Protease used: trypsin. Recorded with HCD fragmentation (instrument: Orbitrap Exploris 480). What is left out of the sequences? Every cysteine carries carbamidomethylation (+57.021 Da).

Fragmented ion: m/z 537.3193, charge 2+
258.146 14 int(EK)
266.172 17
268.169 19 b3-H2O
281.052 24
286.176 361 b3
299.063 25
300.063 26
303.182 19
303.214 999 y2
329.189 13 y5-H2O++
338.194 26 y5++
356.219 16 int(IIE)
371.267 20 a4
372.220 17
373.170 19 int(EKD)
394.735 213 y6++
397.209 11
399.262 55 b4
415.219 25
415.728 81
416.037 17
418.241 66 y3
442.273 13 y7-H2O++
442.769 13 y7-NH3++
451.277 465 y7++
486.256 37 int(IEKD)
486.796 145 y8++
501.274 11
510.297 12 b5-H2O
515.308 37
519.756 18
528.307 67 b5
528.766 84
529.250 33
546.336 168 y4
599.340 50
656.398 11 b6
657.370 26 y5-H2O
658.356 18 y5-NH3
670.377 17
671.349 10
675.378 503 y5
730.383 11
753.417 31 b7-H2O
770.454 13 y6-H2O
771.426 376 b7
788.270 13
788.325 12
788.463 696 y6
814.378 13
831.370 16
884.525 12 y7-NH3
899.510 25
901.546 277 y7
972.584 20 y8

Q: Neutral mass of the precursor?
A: Evaluating 2 × (m/z − 1.00728) gives 1072.624 Da.

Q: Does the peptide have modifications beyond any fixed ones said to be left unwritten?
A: No, nothing to report.

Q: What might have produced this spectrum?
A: TAIIEKDKR [0.99]